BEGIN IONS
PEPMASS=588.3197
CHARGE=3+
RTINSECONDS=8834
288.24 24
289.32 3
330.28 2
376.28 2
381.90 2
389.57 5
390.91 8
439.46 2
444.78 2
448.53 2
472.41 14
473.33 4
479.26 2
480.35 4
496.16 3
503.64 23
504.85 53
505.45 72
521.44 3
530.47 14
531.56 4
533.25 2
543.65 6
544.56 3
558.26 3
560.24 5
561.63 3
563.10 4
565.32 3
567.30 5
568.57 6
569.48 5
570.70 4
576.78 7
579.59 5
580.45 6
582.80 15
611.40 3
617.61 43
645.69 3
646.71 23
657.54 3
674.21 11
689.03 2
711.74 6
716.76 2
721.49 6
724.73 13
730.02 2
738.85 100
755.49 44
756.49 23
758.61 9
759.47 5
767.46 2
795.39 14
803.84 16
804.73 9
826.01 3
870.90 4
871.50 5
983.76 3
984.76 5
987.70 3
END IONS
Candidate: (tmt)-LEAPDIDLDLELR plus a sodium ion in place of a proton (+21.982 Da), site not determined
ID confidence: 0.90
Other possibilities: none in contention
What each peak is: y2 288.24 | y7(2+) 448.53 | b2 472.41 | b2 iso1 473.33 | b7(2+) 503.64 | y8(2+) 504.85 | y4 530.47 | y4 iso1 531.56 | parent-H2O(3+) 582.80 | b9(2+) 617.61 | y11(2+) 646.71 | b10(2+) 674.21 | b11(2+) 738.85 | b5 755.49 | b5 iso1 756.49 | y6 758.61 | y6 iso1 759.47 | b12(2+) 795.39

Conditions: The biological material was derived from Mus musculus. The sample: strain: Diversity Outbred; material: heart; mixed in run: 10 mice of ages 6, 12 and 18 months, both sexes. Enzyme used for proteolysis: trypsin. How were the spectra acquired? On Orbitrap Fusion, using CID. Expect fragment mass errors of up to 0.5 m/z.